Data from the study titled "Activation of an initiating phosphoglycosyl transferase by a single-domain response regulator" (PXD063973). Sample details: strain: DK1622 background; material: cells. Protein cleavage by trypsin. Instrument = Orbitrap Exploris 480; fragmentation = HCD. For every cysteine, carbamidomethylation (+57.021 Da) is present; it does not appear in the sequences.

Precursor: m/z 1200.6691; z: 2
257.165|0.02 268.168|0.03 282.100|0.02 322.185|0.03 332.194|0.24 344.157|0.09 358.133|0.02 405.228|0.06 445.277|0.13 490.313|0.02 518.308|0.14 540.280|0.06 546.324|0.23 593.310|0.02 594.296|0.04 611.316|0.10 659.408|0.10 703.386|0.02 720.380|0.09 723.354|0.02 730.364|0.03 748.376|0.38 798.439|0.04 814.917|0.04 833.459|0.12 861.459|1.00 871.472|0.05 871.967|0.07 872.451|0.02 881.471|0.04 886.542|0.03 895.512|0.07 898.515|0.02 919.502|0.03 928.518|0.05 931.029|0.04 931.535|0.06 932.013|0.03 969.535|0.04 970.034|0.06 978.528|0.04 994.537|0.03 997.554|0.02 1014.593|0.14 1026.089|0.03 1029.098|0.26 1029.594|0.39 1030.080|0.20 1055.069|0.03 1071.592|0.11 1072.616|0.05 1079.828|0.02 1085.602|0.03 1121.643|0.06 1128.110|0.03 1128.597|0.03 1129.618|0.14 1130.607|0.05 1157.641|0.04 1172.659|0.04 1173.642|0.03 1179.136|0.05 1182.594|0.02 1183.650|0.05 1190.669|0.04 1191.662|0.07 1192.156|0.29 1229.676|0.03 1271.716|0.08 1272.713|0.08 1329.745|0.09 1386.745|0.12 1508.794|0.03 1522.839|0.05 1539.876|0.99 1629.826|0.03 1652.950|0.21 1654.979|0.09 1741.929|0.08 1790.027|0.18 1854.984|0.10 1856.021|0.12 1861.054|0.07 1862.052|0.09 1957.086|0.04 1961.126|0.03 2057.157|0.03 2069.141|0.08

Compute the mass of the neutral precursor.
2399.324 Da = 2 × (m/z − 1.00728).

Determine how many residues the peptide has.
Residue count: 23.

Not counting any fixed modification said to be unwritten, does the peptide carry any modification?
None.

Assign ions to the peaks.
m/z 332.19: y_3 +GQK
m/z 445.28: y_4 +L
m/z 546.32: y_5 +T
m/z 659.41: y_6 +L
m/z 886.54: y_8 +NL
m/z 1014.59: y_9 +Q
m/z 1129.62: y_10 +D
m/z 1329.75: y_12 +TV
m/z 1539.88: y_14 +PI
m/z 1652.95: y_15 +L
m/z 1790.03: y_16 +H
m/z 895.51: y_16++
m/z 1861.05: y_17 +A
m/z 931.03: y_17++
m/z 2057.16: y_19 +PV
m/z 1029.10: y_19++
m/z 1121.64: y_21++ +GQ
m/z 344.16: b_4
m/z 540.28: b_6 +PV
m/z 611.32: b_7 +A
m/z 748.38: b_8 +H
m/z 861.46: b_9 +L
m/z 1071.59: b_11 +PI
m/z 1172.66: b_12 +T
m/z 1271.72: b_13 +V
m/z 1386.75: b_14 +D
m/z 814.92: b_16++ +QN
m/z 1741.93: b_17 +L
m/z 871.47: b_17++
m/z 1854.98: b_18 +L
m/z 978.53: b_19++ +T
m/z 2069.14: b_20 +L
m/z 997.55: y_9-NH3
m/z 1522.84: y_14-NH3
m/z 593.31: b_7-H2O
m/z 594.30: b_7-NH3
m/z 730.36: b_8-H2O
m/z 919.50: b_18-NH3++
m/z 969.54: b_19-H2O++
m/z 970.03: b_19-NH3++
m/z 1055.07: b_21-NH3++
m/z 720.38: a_8
m/z 833.46: a_9
m/z 1191.66: precursor-H2O++
m/z 1192.16: precursor-NH3++
m/z 268.17: internal-PVA
m/z 358.13: internal-DQN
m/z 405.23: internal-PVAH
m/z 518.31: internal-PVAHL
m/z 871.97: b_17++ isotope
m/z 931.54: y_17++ isotope
m/z 1029.59: y_19++ isotope
m/z 1272.71: b_13 isotope
m/z 1862.05: y_17 isotope

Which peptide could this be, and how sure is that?
  SAGQPVAHLPITVDQNLLTLGQK: confident

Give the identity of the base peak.
That's b_9 at m/z 861.459, in other words the first 9 residues (SAGQPVAHL), charge 1+.

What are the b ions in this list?
b4, b6, b7, b8, b9, b11, b12, b13, b14, b16, b17, b18, b19 and b20.

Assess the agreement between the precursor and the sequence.
Calc. m/z 1200.6659, error +2.7 ppm.

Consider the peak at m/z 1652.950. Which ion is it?
m/z 1652.950 is assigned as y_15, that is, the last 15 residues (LPITVDQNLLTLGQK), charge 1+.